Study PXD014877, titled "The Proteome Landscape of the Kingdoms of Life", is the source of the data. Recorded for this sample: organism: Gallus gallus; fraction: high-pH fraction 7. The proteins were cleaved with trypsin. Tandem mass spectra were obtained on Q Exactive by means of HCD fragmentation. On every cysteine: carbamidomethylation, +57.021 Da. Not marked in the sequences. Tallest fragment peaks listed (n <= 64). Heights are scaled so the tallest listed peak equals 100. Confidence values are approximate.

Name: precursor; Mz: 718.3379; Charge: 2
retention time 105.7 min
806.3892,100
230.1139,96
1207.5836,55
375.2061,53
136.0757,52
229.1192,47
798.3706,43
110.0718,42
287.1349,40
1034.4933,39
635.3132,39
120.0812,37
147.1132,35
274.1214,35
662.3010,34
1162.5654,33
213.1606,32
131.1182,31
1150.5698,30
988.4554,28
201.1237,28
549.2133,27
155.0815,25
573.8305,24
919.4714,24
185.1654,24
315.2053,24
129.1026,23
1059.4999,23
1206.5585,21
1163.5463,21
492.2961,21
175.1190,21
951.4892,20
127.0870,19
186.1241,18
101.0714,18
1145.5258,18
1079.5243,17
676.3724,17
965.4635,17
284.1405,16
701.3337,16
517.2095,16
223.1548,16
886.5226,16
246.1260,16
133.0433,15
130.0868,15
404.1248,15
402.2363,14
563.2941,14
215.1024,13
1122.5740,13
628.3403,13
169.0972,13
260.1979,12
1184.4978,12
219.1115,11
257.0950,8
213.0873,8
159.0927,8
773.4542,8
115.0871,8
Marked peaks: 101.0714 [Imm-Q], 120.0812 [Imm-F], 129.1026 [y1-H2O], 130.0868 [y1-NH3], 133.0433 [Imm-C(cam)], 147.1132 [y1], 201.1237 [y2-NH3], 246.1260 [a2], 274.1214 [b2], 315.2053 [y3], 402.2363 [y4], 404.1248 [internal CQD], 517.2095 [b4], 806.3892 [y7], 919.4714 [y8], 1034.4933 [y9], 1145.5258 [y10-NH3], 1162.5654 [y10]
Best candidate: LCQDLPCFSPAK - 0.99
Molecular formula: C62H98N16O19S2
Theoretical neutral mass: 1434.6636 Da
Explained intensity: 31%
Bond coverage: 7 of 11
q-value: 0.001
Protein's organism: Gallus gallus
Measured neutral mass: 1434.661 Da
Stretches of unproven order: L1-C2, P6-F8, P10-A11